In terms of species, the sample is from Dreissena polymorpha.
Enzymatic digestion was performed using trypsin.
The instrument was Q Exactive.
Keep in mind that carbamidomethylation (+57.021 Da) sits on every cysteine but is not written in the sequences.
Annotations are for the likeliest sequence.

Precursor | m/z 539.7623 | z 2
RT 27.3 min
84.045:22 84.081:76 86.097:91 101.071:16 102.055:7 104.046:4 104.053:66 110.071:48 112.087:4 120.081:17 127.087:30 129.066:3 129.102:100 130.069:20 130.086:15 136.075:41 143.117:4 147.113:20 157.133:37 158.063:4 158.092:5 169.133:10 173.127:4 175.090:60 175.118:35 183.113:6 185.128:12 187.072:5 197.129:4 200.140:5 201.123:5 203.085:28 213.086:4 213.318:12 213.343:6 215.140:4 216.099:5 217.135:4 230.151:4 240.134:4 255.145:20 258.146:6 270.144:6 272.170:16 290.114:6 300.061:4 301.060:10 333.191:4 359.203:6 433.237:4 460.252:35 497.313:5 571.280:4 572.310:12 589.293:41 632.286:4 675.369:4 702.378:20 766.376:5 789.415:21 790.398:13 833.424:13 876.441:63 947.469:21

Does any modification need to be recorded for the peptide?
No, none to report.

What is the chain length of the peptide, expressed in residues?
Residues: 10.

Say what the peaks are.
175.118 [y1 +R], 272.170 [y2 +P], 359.203 [y3 +S], 460.252 [y4 +T], 589.293 [y5 +E], 702.378 [y6 +L], 789.415 [y7 +S], 876.441 [y8 +S], 947.469 [y9 +A], 203.085 [b2 +MA], 290.114 [b3 +S], 158.092 [y1-17], 255.145 [y2-17], 571.280 [y5-18], 175.090 [a2], 173.127 [SL-28 internal], 183.113 [SL-18 internal], 201.123 [SL internal], 84.045 [E-18 immonium], 86.097 [L/I immonium], 102.055 [E immonium], 104.053 [M immonium], 112.087 [R-17 immonium]

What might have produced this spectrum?
MASSLETSPR, 99%